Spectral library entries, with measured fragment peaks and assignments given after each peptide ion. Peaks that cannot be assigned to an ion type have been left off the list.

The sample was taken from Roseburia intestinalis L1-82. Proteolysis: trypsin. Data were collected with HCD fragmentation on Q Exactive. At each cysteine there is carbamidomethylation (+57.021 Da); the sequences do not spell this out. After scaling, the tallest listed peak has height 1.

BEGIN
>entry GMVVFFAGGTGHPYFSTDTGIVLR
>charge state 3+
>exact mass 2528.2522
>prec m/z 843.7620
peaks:
> 1368.717 1.00 y_12
> 1271.666 0.08 y_11
> 1121.574 0.12 y_21^2+
> 1108.602 0.10 y_10
> 1072.037 0.16 y_20^2+
> 999.002 0.22 y_19^2+ M+1
> 998.498 0.14 y_19^2+
> 961.528 0.14 y_9
> 924.964 0.19 y_18^2+
> 889.451 0.17 y_17^2+
> 874.499 0.05 y_8
> 658.425 0.29 y_6
> 387.271 0.07 y_3
> 387.205 0.09 b_4
> 359.211 0.09 a_4
> 295.144 0.06 int FF
> 288.137 0.71 b_3
> 267.150 0.07 int FF-CO
> 261.124 0.06 int PY
> 247.144 0.15 int VF
> 235.108 0.10 int FS
> 219.149 0.15 int VF-CO
> 199.144 0.07 int VV
> 195.088 0.07 int GH
> 189.069 0.58 b_2
> 175.119 0.20 y_1
END
Est. probability: 99%

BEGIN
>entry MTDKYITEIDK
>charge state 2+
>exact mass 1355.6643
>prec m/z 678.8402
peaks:
> 1225.632 0.03 y_10
> 1124.582 0.12 y_9
> 1009.554 0.05 y_8
> 982.451 0.04 b_8
> 881.462 0.28 y_7
> 752.363 0.05 b_6
> 718.398 0.15 y_6
> 670.335 0.05 prec-H2O^2+ M+1
> 669.831 0.05 prec-H2O^2+
> 639.280 0.11 b_5
> 621.269 0.06 b_5-H2O
> 613.318 0.07 y_10^2+
> 605.315 0.19 y_5
> 562.797 0.05 y_9^2+
> 508.242 0.02 int TDKY
> 507.245 0.06 int YITE
> 505.281 0.05 y_8^2+
> 504.267 0.06 y_4
> 476.217 0.04 b_4
> 459.208 0.04 int TEID
> 407.192 0.03 int DKY
> 375.224 0.16 y_3
> 348.121 0.04 b_3
> 345.177 0.06 int TDK
> 344.182 0.05 int ITE
> 330.112 0.05 b_3-H2O
> 327.167 0.04 int TDK-H2O
> 262.140 0.44 y_2
> 244.129 0.25 y_2-H2O
> 233.095 0.10 b_2
> 231.097 0.08 int TE
> 229.118 0.03 int ID
> 217.082 0.05 int TD
> 215.139 0.02 int IT
> 215.085 0.03 b_2-H2O
> 205.100 0.20 a_2
> 201.123 0.05 int ID-CO
> 197.129 0.04 int IT-H2O
> 147.113 0.33 y_1
> 136.076 0.15 Imm-Y
> 130.086 0.23 y_1-NH3
> 129.102 1.00 y_1-H2O
> 104.053 0.30 Imm-M
> 102.055 0.07 Imm-E
END
Est. probability: 99%